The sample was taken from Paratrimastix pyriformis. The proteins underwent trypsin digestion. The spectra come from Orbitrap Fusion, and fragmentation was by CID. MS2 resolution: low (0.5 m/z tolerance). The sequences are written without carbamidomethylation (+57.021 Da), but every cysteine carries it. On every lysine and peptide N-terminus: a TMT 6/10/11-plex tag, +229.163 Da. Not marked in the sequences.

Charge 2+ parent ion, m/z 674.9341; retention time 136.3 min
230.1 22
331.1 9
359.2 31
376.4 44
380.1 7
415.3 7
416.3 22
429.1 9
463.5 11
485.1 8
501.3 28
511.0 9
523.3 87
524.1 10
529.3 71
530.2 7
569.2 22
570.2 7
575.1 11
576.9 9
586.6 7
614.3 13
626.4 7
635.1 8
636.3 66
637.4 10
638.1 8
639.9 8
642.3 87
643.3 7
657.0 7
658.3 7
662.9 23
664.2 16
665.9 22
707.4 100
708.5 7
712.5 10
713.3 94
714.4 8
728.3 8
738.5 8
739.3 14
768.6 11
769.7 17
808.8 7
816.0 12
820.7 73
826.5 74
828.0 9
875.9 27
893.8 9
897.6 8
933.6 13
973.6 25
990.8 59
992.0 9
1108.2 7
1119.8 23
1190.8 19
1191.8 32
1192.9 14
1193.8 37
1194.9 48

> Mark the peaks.
376.4 y1 +K, 523.3 y2 +F, 636.3 y3 +L, 707.4 y4 +A, 820.7 y5 +I, 933.6 y6 +L, 416.3 b2 +GE, 529.3 b3 +L, 642.3 b4 +I, 713.3 b5 +A, 826.5 b6 +L, 973.6 b7 +F, 359.2 y1-NH3, 501.3 a3, 665.9 prec-H2O++, 524.1 y2 13C, 530.2 b3 13C, 637.4 y3 13C, 643.3 b4 13C, 708.5 y4 13C, 714.4 b5 13C

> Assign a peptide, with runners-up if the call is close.
1. GELIALFK [high]

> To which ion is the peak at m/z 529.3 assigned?
You are looking at b3 at m/z 529.3, which corresponds to the first 3 residues (GEL), charge 1+.